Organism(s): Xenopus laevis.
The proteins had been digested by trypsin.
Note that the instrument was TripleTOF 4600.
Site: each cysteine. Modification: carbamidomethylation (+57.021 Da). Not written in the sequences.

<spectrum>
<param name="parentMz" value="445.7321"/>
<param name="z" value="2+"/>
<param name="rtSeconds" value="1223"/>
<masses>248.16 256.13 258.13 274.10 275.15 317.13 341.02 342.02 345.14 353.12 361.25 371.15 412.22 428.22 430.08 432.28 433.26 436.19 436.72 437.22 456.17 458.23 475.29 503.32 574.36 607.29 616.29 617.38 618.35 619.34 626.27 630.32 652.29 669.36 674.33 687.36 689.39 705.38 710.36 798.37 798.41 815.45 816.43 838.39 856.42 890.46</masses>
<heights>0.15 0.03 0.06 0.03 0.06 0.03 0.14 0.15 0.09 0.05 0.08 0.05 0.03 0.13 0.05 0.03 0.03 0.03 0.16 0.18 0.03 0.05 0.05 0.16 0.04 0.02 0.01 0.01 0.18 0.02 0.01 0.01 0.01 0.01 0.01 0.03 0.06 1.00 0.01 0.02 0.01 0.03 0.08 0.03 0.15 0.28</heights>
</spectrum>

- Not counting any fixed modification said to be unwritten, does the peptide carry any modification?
  No, there is none to report.

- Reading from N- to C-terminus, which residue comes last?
  K (lysine).

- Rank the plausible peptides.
  GQSDAAITK (prob. 0.99)

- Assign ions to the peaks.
  248.16 is y(2), 361.25 is y(3), 432.28 is y(4), 437.22 is parent-NH3^2, 503.32 is y(5), 618.35 is y(6), 687.36 is y(7)-H2O, 705.38 is y(7), 890.46 is parent

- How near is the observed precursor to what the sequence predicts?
  theoretical_mz=445.7325; error=-1.0 ppm.

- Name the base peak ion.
  m/z 705.38 is due to y(7), that is, the last 7 residues (SDAAITK), charge 1+.

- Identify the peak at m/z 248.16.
  The signal at m/z 248.16 is annotated y(2): the last 2 residues (TK), charge 1+.

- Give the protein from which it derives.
  DNA replication licensing factor mcm4-A (mcm4-a, Q5XK83), residues 824 to 832; the same sequence is also encoded elsewhere (other genes: 2).